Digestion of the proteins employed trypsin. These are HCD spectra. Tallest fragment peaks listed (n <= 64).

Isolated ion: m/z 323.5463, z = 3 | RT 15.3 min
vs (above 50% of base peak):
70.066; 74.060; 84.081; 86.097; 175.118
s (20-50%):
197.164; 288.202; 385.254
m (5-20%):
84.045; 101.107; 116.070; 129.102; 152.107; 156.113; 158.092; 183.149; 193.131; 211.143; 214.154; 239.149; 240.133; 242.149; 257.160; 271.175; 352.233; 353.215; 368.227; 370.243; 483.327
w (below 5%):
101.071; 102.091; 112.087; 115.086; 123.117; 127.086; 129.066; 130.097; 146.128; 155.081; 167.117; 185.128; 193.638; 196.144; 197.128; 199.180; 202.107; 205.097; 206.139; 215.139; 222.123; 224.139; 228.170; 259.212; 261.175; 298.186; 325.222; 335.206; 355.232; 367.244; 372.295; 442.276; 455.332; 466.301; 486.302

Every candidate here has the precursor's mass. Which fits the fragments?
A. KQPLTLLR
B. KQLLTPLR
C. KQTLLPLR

KQLLTPLR, candidate B.

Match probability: 99%
Explained peaks:
* 70.066 = P immonium
* 74.060 = T immonium
* 84.045 = Q-NH3 immonium
* 84.081 = K-NH3 immonium
* 86.097 = L/I immonium
* 101.071 = Q immonium
* 101.107 = a1
* 112.087 = R-NH3 immonium
* 158.092 = y1-NH3
* 175.118 = y1
* 183.149 = internal PL-CO
* 193.131 = y3^2+
* 197.128 = internal LT-H2O
* 211.143 = internal PL
* 214.154 = internal QL-CO
* 215.139 = internal LT
* 239.149 = b2-H2O
* 240.133 = b2-NH3
* 242.149 = internal QL
* 257.160 = b2
* 271.175 = y2-NH3
* 288.202 = y2
* 352.233 = b3-H2O
* 353.215 = b3-NH3
* 355.232 = internal QLL
* 367.244 = y3-H2O
* 368.227 = y3-NH3
* 370.243 = b3
* 385.254 = y3
* 455.332 = a4
* 466.301 = b4-NH3
* 483.327 = b4
* 486.302 = y4